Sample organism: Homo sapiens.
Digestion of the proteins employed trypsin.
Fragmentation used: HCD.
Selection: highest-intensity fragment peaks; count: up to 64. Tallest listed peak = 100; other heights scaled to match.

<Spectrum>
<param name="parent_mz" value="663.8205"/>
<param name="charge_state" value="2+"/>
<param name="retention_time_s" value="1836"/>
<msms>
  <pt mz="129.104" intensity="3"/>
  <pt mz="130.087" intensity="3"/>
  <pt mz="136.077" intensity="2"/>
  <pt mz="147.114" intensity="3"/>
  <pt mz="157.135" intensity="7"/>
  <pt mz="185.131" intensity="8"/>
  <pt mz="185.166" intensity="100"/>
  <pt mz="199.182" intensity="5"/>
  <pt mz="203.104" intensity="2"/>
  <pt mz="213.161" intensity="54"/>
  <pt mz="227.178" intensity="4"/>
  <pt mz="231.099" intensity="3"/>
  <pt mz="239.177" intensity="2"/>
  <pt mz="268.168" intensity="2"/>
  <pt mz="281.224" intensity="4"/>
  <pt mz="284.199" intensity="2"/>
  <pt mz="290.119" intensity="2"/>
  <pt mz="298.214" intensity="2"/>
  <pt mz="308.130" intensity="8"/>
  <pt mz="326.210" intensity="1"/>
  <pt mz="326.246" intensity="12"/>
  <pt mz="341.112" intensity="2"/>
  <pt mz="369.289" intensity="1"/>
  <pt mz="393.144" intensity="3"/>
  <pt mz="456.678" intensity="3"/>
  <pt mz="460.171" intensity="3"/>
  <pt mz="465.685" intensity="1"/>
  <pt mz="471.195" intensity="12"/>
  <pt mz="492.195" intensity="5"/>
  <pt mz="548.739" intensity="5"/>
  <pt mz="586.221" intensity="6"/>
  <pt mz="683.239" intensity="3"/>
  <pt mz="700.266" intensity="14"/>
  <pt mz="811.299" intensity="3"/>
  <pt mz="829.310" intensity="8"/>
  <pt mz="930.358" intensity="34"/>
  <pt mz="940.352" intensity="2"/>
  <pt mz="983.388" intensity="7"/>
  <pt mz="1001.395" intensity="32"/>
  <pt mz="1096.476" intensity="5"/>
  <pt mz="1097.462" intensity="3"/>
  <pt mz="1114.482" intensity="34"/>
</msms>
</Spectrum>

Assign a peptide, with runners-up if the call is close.
VILATEN[+0.9840]DYC[+57.0215]K 0.99

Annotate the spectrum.
* 185.166 = a2
* 213.161 = b2
* 1114.482 = y9
* 930.358 = y7
* 1001.395 = y8
* 700.266 = y5
* 326.246 = b3
* 829.310 = y6
* 185.131 = int(LA)
* 983.388 = y8-H2O
* 157.135 = int(LA-CO)
* 1096.476 = y9-H2O
* 548.739 = y9-H2O 2+
* 492.195 = y8-H2O 2+
* 199.182 = int(IL-CO)
* 227.178 = int(IL)
* 456.678 = y7-H2O 2+
* 683.239 = y5-NH3
* 811.299 = y6-H2O
* 147.114 = y1
* 231.099 = int(TE)
* 1097.462 = y9-NH3
* 130.087 = y1-NH3
* 129.104 = y1-H2O
* 298.214 = int(ILA)
* 136.077 = imm Y
* 290.119 = y2-NH3
* 203.104 = int(TE-CO)
* 465.685 = y7 2+

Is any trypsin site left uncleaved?
It has none.

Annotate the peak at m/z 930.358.
Peak m/z 930.358 -> y7: the last 7 residues (TENDYCK), charge 1+.